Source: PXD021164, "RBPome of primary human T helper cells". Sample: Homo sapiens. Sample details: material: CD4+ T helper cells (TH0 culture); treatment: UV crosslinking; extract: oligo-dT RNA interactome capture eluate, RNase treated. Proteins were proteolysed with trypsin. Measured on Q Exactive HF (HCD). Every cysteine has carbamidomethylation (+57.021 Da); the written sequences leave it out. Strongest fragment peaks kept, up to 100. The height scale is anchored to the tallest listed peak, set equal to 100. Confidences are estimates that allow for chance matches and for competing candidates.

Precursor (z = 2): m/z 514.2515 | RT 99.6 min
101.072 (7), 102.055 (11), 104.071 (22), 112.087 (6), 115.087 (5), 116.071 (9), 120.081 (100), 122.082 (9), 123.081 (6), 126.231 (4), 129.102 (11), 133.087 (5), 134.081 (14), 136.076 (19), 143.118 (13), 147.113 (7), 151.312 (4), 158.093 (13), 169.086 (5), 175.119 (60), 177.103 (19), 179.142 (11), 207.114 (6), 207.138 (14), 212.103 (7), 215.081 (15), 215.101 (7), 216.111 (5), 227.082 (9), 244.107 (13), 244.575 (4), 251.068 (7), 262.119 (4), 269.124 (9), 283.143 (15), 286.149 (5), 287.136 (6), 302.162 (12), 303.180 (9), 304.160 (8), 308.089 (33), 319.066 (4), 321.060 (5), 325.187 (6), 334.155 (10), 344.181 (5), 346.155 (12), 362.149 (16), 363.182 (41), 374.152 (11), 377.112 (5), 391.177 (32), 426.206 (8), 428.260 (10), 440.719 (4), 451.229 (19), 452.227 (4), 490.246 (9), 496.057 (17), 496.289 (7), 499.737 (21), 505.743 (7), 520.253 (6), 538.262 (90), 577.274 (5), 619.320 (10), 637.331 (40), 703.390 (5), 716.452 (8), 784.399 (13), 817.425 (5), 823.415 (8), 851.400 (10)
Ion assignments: none made
Peptide matches: unknown